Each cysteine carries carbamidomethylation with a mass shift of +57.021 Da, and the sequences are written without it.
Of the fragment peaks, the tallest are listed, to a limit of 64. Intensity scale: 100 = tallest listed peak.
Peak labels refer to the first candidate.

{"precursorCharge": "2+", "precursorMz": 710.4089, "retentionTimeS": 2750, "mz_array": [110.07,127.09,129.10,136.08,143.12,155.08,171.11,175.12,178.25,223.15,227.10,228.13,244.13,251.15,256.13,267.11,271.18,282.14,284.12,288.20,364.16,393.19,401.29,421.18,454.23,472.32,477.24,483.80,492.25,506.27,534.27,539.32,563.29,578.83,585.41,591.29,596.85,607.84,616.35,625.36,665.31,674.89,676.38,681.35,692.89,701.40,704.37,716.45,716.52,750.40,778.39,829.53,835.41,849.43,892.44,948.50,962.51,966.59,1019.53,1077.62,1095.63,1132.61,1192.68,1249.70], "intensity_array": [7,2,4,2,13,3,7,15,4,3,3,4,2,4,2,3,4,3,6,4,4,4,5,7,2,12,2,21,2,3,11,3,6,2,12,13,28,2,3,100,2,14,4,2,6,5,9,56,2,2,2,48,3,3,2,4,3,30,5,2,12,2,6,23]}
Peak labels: 110.07 -> immonium H | 127.09 -> GP-CO internal | 143.12 -> a2+ | 155.08 -> GP internal | 171.11 -> b2+ | 175.12 -> y1+ | 223.15 -> HI-CO internal | 227.10 -> PE internal | 228.13 -> b3+ | 251.15 -> HI internal | 267.11 -> EH internal | 271.18 -> y2-NH3+ | 284.12 -> GPE internal | 288.20 -> y2+ | 364.16 -> PEH internal | 401.29 -> y3+ | 421.18 -> GPEH internal | 454.23 -> b5+ | 472.32 -> y4+ | 477.24 -> PEHI internal | 483.80 -> y8++ | 539.32 -> y9-H2O++ | 563.29 -> a6+ | 585.41 -> y5+ | 591.29 -> b6+ | 596.85 -> y10++ | 616.35 -> y11-H2O++ | 625.36 -> y11++ | 674.89 -> y12++ | 676.38 -> a7+ | 701.40 -> prec-H2O++ | 704.37 -> b7+ | 716.45 -> y6+ | 829.53 -> y7+ | 835.41 -> b8+ | 948.50 -> b9+ | 966.59 -> y8+ | 1019.53 -> b10+ | 1077.62 -> y9-H2O+ | 1095.63 -> y9+ | 1132.61 -> b11+ | 1192.68 -> y10+ | 1249.70 -> y11+
Sequence: AVGPEHIMLAILR, 99%
Elemental formula: C64H110N18O16S
Theoretical neutral mass: 1418.8068 Da
Precursor mass error: -2.5 ppm
Matched intensity: 89%
Cleavages seen: 12 of 12
Neutral mass: 1418.803 Da

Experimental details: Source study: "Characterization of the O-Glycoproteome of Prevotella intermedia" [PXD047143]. Organism(s): Prevotella intermedia ATCC 25611 = DSM 20706. Conditions of this sample: strain: ATCC 25611. Digest: trypsin. The experiment used Orbitrap Fusion Lumos as its mass spectrometer.